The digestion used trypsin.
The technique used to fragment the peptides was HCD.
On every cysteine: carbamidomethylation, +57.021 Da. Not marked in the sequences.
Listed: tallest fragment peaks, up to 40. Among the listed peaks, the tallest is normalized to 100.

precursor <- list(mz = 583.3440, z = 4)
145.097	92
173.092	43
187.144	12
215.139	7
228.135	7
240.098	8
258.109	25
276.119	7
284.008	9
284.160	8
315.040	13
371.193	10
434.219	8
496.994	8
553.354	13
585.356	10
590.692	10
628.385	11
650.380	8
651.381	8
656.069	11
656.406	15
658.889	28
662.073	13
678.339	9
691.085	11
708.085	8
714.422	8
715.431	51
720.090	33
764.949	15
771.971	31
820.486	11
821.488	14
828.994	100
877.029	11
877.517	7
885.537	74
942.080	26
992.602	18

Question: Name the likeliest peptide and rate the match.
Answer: TASSTLLNILFRFGQKHRLK
Reliability: 0.99

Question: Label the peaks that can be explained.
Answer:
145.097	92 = a2
173.092	43 = b2
187.144	12 = internal-TL-28
215.139	7 = internal-TL
228.135	7 = internal-LN
240.098	8 = n/a
258.109	25 = internal-SST-18
276.119	7 = internal-SST
284.008	9 = n/a
284.160	8 = n/a
315.040	13 = n/a
371.193	10 = n/a
434.219	8 = n/a
496.994	8 = n/a
553.354	13 = y4
585.356	10 = y9(2+)
590.692	10 = y14(3+)
628.385	11 = y15(3+)
650.380	8 = b12-18(2+)
651.381	8 = n/a
656.069	11 = n/a
656.406	15 = n/a
658.889	28 = y10(2+)
662.073	13 = y16(3+)
678.339	9 = n/a
691.085	11 = y17(3+)
708.085	8 = n/a
714.422	8 = n/a
715.431	51 = y11(2+)
720.090	33 = y18(3+)
764.949	15 = n/a
771.971	31 = y12(2+)
820.486	11 = y13-17(2+)
821.488	14 = n/a
828.994	100 = y13(2+)
877.029	11 = y14-17(2+)
877.517	7 = n/a
885.537	74 = y14(2+)
942.080	26 = y15(2+)
992.602	18 = y16(2+)

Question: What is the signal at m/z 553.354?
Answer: The identity of the m/z 553.354 peak is y4: the last 4 residues (HRLK), charge 1+.

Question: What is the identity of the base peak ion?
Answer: Peak m/z 828.994 -> y13(2+): the last 13 residues (NILFRFGQKHRLK), charge 2+.